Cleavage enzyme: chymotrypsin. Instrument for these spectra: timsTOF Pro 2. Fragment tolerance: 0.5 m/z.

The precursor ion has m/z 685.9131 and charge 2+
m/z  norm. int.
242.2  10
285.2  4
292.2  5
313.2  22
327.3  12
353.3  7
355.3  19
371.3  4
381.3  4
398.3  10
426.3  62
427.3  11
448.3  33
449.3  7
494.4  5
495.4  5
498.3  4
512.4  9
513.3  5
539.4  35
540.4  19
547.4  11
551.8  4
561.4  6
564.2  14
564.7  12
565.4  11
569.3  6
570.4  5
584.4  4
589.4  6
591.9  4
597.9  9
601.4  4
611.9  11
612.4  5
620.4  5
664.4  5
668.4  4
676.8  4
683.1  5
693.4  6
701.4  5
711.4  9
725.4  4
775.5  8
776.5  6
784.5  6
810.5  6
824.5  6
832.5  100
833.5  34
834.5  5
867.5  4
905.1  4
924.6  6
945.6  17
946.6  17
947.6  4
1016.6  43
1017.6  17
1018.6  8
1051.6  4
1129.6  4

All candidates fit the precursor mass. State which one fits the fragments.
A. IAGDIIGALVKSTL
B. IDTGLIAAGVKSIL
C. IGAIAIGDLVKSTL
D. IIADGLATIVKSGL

Option: C; peptide: IGAIAIGDLVKSTL. Looking at matched b and y ions, we get 10 for A, 2 for B, 17 for C and 2 for D.

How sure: 0.99
Peak labels: 832.5: y8, 426.3: b5, 1016.6: y10, 539.4: b6, 833.5: y8 iso1, 448.3: y4, 355.3: b4, 1017.6: y10 iso1, 945.6: y9, 327.3: a4, 427.3: b5 iso1, 547.4: y5, 242.2: b3, 398.3: a5, 711.4: b8, 775.5: y7, 449.3: y4 iso1, 824.5: b9, 693.4: b8-H2O, 1051.6: b11, 1129.6: y11